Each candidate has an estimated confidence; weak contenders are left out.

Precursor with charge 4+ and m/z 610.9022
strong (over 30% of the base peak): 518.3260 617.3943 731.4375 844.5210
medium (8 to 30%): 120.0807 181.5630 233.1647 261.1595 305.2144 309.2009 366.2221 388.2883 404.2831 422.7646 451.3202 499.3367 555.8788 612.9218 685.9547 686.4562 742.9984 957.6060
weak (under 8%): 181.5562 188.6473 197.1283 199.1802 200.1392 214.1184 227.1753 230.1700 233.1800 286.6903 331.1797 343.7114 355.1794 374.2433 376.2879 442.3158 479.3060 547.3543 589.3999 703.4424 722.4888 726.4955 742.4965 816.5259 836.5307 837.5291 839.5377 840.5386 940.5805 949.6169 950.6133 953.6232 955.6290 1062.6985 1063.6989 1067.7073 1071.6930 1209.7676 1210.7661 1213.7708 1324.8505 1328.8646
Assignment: [TMTpro]-VNVNLLIFLLNK[TMTpro]K[TMTpro]
Est. probability: 99%
Alternatives: n/a
Modified residues: a TMTpro tag on the N-terminus, a TMTpro tag on K12 and a TMTpro tag on K13
Chemical formula: C97[13C]21H201N21[15N]6O26
Monoisotopic mass: 2439.5763 Da
Share of listed intensity explained: 73%
Backbone bonds with an ion: 11 of 12
Peaks accounted for: 451.3202 [y1], 442.3158 [y2^2+], 499.3367 [y3^2+], 555.8788 [y4^2+], 685.9547 [y6^2+], 742.4965 [y7^2+], 404.2831 [b1], 518.3260 [b2], 617.3943 [b3], 731.4375 [b4], 844.5210 [b5], 957.6060 [b6], 953.6232 [y11-17^2+], 940.5805 [b6-17], 376.2879 [a1], 589.3999 [a3], 703.4424 [a4], 816.5259 [a5], 199.1802 [int LL-28], 214.1184 [int NV], 227.1753 [int LL], 233.1647 [int IF-28], 261.1595 [int IF], 374.2433 [int LIF], 547.3543 [int NK[TMTpro]], 120.0807 [Imm-F], 305.2144 [whole tag], 686.4562 [y6^2+ 13C], 742.9984 [y7^2+ 13C]

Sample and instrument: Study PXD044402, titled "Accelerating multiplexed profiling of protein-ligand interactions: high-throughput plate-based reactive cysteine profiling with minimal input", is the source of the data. organism=Homo sapiens. The sample: strain: HEK293T; material: cell lysate; extract: DBIA-labelled cysteine peptides, streptavidin enrichment. Digestion protease: trypsin. Spectra were acquired by HCD fragmentation; the instrument was Orbitrap Eclipse.